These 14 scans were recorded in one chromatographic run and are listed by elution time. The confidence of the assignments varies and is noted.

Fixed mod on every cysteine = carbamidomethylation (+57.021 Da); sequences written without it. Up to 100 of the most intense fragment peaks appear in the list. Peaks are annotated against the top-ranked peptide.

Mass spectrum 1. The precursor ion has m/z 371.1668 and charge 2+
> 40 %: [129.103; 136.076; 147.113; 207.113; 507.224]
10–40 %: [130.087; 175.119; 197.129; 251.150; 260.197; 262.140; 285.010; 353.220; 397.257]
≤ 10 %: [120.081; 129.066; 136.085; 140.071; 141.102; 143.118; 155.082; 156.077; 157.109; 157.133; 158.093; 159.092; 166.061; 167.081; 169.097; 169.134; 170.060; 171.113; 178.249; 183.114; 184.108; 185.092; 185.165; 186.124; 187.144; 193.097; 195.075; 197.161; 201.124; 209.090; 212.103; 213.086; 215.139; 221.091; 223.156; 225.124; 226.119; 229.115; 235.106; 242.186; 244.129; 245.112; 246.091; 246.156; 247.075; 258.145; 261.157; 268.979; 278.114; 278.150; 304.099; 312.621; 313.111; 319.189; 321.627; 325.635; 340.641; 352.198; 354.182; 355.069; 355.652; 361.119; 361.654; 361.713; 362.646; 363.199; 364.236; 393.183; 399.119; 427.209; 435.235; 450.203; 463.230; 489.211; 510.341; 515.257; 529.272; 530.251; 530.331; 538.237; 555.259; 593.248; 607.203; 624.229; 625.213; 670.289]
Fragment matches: y1+ +K at 147.11 | y2+ +D at 262.14 | y3+ +M at 393.18 | y4+ +G at 450.20 | y5+ +G at 507.22 | y6+ +Y at 670.29 | b2+ +AY at 235.11 | y1-H2O+ at 129.10 | y1-NH3+ at 130.09 | y2-H2O+ at 244.13 | y2-NH3+ at 245.11 | y5-H2O+ at 489.21 | a2+ at 207.11 | int YG-CO at 193.10 | int YG at 221.09 | int GGM at 246.09 | int MD at 247.08 | int YGG at 278.11 | int GMD at 304.10 | int GGMD at 361.12 | Imm-Y at 136.08
Best hit: AYGGMDK [95%]
Monoisotopic mass: 740.3163 Da
Precursor mass error: +3.7 ppm
Share of listed intensity explained: 53%
Bonds covered: 6 of 6

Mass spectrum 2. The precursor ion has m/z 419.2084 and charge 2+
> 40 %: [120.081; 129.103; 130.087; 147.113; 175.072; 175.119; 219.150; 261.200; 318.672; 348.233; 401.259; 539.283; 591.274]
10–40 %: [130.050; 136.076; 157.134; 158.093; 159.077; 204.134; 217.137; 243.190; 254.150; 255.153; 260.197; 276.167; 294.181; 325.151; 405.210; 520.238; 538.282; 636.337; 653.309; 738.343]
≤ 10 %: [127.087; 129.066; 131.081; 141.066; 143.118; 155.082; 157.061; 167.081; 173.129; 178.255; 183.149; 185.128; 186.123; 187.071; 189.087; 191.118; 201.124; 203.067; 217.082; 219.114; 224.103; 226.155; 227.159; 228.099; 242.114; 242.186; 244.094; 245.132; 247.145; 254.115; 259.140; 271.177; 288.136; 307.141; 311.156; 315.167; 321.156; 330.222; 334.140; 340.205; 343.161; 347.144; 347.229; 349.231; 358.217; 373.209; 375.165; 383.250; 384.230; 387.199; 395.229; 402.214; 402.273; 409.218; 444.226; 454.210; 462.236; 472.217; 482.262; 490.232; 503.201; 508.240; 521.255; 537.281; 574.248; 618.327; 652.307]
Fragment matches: -
Best hit: no confident match

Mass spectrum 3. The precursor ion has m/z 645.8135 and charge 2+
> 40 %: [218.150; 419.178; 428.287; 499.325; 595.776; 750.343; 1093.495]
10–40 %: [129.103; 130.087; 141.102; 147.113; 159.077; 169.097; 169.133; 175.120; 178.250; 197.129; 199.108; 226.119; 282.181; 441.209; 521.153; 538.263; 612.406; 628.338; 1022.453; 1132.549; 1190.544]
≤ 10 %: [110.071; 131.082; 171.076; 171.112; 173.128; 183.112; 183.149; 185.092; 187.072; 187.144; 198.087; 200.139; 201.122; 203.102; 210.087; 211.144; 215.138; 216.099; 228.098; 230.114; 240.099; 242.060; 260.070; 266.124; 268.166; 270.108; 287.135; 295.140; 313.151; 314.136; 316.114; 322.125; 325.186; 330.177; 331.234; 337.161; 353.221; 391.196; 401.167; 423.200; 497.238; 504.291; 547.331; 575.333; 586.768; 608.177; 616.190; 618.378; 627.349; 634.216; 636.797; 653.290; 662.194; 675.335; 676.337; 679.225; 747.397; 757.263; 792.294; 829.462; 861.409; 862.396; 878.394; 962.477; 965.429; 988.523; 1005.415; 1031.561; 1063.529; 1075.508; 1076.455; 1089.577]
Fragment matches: -
Best hit: unknown
Part of the spectrum fits: VPAGSQPDFTDR (2+, m/z 645.31): y1+ at 175.12 | b2+ at 197.13 | b3+ at 268.17 | b4+ at 325.19 | y3+ at 391.20 | y4+ at 538.26 | y5+ at 653.29 | y6+ at 750.34 | y8+ at 965.43 | y9+ at 1022.45 | y10+ at 1093.50 | y11+ at 1190.54

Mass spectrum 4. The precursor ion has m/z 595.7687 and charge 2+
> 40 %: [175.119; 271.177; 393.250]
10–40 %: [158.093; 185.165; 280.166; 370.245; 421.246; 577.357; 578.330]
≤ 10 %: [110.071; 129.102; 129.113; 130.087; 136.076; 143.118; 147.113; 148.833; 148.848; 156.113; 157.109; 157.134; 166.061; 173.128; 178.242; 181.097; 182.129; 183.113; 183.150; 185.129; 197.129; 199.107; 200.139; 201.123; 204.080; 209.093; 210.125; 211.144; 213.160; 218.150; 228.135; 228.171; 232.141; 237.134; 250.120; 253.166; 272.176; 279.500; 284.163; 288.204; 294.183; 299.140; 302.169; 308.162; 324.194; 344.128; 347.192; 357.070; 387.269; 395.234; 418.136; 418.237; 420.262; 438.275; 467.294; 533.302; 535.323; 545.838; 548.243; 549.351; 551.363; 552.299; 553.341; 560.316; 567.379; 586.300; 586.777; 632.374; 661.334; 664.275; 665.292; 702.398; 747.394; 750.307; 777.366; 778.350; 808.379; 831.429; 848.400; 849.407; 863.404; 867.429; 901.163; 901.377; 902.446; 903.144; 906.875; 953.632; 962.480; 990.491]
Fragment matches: -
Best hit: unidentified

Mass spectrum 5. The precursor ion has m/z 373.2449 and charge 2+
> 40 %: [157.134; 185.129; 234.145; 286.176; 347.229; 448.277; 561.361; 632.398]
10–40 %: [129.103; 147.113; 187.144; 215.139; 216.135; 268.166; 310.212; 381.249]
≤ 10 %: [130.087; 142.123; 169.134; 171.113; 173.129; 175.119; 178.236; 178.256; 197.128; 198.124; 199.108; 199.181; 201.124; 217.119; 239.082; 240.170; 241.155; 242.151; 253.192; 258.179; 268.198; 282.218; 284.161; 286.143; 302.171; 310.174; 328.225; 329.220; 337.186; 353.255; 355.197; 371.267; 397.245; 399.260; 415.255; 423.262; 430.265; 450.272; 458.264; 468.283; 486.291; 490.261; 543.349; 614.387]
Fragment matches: y1+ +K at 147.11 | y2+ +S at 234.15 | y3+ +I at 347.23 | y4+ +T at 448.28 | y5+ +L at 561.36 | y6+ +A at 632.40 | b2+ +IA at 185.13 | b4+ +LT at 399.26 | y1-H2O+ at 129.10 | y1-NH3+ at 130.09 | y2-H2O+ at 216.14 | y2-NH3+ at 217.12 | y3-H2O+ at 329.22 | y4-H2O+ at 430.27 | y5-H2O+ at 543.35 | y6-H2O+ at 614.39 | b4-H2O+ at 381.25 | a2+ at 157.13 | a4+ at 371.27 | int IS-CO at 173.13 | int LT-CO at 187.14 | int LT-H2O at 197.13 | int IS at 201.12 | int LT at 215.14 | int ALT-H2O at 268.17 | int TIS-H2O at 284.16 | int ALT at 286.18 | int TIS at 302.17 | int LTI-H2O at 310.21 | int LTI at 328.23 | int LTIS at 415.26
Best hit: IALTISK [95%]
Monoisotopic mass: 744.4745 Da
Precursor mass error: +0.9 ppm
Share of listed intensity explained: 91%
Bonds covered: 6 of 6

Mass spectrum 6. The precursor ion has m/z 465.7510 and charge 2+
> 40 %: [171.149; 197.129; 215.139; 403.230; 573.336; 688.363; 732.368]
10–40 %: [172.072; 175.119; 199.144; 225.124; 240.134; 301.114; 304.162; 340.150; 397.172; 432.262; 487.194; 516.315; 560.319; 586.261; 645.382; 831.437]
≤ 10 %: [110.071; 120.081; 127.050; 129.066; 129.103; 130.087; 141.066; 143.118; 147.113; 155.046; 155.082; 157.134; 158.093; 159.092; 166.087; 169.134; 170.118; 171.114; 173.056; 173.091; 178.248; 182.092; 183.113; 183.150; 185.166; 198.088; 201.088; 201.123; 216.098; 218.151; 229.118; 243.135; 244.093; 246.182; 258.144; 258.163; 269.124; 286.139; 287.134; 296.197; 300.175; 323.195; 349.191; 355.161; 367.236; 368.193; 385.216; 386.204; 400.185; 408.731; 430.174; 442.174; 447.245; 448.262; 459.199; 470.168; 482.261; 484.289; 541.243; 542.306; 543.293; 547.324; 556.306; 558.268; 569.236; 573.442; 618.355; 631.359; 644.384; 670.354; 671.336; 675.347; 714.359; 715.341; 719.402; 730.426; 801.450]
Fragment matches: y1+ +R at 175.12 | y2+ +E at 304.16 | y3+ +V at 403.23 | y4+ +I at 516.32 | y5+ +G at 573.34 | y6+ +D at 688.36 | y7+ +L at 801.45 | b2+ +EL at 243.14 | y1-NH3+ at 158.09 | y2-NH3+ at 287.13 | y3-H2O+ at 385.22 | y3-NH3+ at 386.20 | y5-NH3+ at 556.31 | y6-H2O+ at 670.35 | y6-NH3+ at 671.34 | b2-H2O+ at 225.12 | b3-H2O+ at 340.15 | b4-H2O+ at 397.17 | a2+ at 215.14 | int GI-CO at 143.12 | int GI at 171.11 | int DG at 173.06 | int LD-CO at 201.12 | int LD at 229.12 | int LDG at 286.14
Best hit: ELDGIVER [99%]
Monoisotopic mass: 929.4818 Da
Precursor mass error: +6.1 ppm
Share of listed intensity explained: 47%
Bonds covered: 7 of 7
Further peaks fit a co-eluting peptide: VVGDQWVK (2+, m/z 465.76): y1+ at 147.11 | b2+ at 199.14 | y2+ at 246.18 | y3+ at 432.26 | y4+ at 560.32 | y5+ at 675.35 | y6+ at 732.37 | y7+ at 831.44

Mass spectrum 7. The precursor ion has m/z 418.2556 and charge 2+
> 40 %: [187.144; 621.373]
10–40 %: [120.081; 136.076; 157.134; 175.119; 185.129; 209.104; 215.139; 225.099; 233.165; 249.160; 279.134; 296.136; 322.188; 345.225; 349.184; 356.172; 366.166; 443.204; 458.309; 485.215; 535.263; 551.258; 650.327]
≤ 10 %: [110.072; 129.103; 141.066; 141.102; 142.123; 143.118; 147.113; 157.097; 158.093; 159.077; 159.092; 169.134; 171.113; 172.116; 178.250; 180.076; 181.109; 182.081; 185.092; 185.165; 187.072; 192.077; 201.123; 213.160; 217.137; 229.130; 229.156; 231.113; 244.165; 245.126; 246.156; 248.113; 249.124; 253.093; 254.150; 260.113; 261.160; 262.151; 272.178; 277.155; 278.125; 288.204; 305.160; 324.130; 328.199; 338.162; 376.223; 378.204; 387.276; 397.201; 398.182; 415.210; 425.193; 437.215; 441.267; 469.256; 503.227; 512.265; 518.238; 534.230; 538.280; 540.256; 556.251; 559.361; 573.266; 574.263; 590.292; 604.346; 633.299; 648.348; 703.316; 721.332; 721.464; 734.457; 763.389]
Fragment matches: y1+ +R at 175.12 | y2+ +A at 246.16 | y3+ +V at 345.23 | y4+ +I at 458.31 | y5+ +Y at 621.37 | y6+ +L at 734.46 | b2+ +TL at 215.14 | b3+ +Y at 378.20 | y1-NH3+ at 158.09 | y2-NH3+ at 229.13 | y3-NH3+ at 328.20 | y5-NH3+ at 604.35 | a2+ at 187.14 | int YIV at 376.22 | Imm-Y at 136.08
Best hit: TLYIVAR [95%]
Monoisotopic mass: 834.4963 Da
Precursor mass error: +0.4 ppm
Share of listed intensity explained: 34%
Bonds covered: 6 of 6

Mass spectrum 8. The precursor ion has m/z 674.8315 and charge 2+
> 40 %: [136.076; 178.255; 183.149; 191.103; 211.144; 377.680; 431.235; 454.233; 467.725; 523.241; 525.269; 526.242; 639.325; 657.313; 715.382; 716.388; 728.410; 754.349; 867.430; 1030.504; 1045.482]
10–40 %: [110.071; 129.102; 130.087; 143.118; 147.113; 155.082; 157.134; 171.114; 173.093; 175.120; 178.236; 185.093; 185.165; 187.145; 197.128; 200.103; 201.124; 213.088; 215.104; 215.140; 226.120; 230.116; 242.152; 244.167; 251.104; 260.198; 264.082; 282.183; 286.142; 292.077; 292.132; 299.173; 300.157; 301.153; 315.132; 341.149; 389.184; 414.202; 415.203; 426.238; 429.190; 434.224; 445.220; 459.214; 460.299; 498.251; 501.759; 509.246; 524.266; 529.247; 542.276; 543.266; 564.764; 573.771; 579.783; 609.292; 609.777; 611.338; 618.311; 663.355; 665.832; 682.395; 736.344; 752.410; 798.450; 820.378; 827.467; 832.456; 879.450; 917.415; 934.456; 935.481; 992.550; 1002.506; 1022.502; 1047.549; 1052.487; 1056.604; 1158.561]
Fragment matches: -
Best hit: unassigned

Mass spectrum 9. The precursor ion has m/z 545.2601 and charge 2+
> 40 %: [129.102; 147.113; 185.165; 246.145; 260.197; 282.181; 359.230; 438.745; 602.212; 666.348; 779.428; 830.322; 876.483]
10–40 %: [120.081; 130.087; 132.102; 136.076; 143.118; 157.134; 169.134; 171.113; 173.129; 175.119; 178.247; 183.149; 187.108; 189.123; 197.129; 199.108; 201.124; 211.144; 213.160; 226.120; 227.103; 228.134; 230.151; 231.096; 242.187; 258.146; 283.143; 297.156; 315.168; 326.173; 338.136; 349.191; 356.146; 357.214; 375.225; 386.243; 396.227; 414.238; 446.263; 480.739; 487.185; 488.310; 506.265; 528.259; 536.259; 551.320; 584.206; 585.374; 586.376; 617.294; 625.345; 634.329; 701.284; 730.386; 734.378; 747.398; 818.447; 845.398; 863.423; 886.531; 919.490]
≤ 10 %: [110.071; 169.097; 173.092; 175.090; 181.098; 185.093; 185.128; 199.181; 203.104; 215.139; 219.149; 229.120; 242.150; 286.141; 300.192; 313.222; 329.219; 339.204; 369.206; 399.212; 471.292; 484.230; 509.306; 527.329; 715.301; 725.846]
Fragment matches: -
Best hit: no reliable match

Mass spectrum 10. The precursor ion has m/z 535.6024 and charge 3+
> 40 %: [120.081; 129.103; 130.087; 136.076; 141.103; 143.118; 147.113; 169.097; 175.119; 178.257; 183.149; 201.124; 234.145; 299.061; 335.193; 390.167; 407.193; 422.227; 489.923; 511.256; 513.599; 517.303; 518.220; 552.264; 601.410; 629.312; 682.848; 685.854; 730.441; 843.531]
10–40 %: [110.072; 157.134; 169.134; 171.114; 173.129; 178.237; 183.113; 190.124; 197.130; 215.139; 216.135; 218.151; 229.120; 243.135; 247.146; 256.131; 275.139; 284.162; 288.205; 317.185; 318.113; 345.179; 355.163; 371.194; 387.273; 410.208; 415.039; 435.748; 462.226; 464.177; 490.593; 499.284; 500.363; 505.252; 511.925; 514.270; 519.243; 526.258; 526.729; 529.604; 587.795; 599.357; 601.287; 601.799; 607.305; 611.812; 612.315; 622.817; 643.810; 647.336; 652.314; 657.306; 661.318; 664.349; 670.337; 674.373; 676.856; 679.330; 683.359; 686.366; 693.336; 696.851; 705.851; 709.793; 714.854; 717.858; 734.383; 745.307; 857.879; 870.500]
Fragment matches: -
Best hit: not identified

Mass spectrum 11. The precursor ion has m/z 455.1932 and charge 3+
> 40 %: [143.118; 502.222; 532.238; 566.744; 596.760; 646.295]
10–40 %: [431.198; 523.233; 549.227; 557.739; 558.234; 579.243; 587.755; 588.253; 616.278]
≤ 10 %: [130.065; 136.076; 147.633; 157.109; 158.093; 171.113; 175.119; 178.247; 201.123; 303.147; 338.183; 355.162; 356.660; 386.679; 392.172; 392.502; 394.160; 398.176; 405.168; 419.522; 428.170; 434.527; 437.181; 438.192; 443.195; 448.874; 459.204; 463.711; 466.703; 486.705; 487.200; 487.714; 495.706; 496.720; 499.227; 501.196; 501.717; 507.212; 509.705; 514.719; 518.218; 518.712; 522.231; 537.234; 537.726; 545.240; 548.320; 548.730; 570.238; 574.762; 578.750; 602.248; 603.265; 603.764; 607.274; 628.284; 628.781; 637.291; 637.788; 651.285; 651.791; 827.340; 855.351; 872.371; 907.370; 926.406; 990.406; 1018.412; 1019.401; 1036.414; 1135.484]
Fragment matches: -
Best hit: no peptide assigned

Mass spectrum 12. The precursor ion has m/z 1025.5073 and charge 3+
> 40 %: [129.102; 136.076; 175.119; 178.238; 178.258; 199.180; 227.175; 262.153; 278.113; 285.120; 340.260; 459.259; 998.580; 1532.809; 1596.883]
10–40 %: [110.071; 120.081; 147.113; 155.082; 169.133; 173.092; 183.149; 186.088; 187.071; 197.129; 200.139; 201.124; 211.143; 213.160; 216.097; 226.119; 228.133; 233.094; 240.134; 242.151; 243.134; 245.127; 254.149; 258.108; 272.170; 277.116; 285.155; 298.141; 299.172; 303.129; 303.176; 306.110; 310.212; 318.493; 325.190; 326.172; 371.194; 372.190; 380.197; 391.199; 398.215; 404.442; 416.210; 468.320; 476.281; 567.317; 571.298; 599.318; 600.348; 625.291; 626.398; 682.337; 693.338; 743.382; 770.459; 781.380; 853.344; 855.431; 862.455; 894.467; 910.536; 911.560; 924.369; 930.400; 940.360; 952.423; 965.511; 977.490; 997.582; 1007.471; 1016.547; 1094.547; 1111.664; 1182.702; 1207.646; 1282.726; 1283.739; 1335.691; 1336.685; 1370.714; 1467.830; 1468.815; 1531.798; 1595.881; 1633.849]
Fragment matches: -
Best hit: no reliable match
Part of the spectrum fits: ILLIGAGQTALSGNLPLLQR (2+, m/z 1024.61): y1+ at 175.12 | b2+ at 227.18 | y2+ at 303.18 | b3+ at 340.26 | y5+ at 626.40 | y9+ at 997.58 | y14+ at 1467.83 | y16+ at 1595.88

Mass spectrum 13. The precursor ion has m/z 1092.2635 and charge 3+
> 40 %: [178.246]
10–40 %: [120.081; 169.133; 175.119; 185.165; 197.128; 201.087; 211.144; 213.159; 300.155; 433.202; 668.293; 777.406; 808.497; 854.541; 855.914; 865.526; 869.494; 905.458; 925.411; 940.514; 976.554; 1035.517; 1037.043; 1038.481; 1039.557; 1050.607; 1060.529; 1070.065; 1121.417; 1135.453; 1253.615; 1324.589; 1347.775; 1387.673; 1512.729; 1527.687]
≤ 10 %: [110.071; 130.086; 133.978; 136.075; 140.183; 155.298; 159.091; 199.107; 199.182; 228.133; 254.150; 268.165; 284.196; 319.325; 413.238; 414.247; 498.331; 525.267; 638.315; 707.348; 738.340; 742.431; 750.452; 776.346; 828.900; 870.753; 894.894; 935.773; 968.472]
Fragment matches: -
Best hit: not identified

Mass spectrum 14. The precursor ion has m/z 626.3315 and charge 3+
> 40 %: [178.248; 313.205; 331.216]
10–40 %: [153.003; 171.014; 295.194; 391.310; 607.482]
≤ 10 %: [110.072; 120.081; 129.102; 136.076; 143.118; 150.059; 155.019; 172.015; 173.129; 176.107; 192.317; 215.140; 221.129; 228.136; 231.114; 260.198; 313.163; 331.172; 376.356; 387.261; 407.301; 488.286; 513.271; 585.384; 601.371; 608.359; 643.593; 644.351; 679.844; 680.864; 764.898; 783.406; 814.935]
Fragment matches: -
Best hit: none found

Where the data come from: This one is from Moorella thermoacetica ATCC 39073. Conditions of this sample: strain: ATCC 39073. The digesting enzyme was trypsin. Measured on Orbitrap Fusion Lumos (HCD).